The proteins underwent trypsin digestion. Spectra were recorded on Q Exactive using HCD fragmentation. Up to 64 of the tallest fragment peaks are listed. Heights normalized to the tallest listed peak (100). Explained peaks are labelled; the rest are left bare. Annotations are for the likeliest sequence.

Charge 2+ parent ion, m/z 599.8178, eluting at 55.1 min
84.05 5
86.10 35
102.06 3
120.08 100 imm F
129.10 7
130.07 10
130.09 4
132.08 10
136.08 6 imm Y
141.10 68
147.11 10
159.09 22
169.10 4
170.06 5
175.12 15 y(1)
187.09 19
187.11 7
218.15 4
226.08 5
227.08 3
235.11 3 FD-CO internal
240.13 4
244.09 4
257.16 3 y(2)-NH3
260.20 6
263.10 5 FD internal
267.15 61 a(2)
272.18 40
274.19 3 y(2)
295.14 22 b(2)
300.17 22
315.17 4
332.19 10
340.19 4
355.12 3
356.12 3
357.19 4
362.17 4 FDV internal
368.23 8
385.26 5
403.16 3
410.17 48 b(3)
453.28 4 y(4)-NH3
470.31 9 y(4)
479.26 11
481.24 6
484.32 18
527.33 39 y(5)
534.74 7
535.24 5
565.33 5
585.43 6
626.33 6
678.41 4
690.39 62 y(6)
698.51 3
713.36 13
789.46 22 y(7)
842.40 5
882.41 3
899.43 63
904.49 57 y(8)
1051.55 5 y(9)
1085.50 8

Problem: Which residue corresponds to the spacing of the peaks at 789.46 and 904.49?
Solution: It works out to 115.03, which fits aspartate (D) (residue mass 115.03).

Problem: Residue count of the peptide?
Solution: 10 residues in total.

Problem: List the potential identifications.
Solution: {"FFDVYGPVVR": "near certain, 99%"}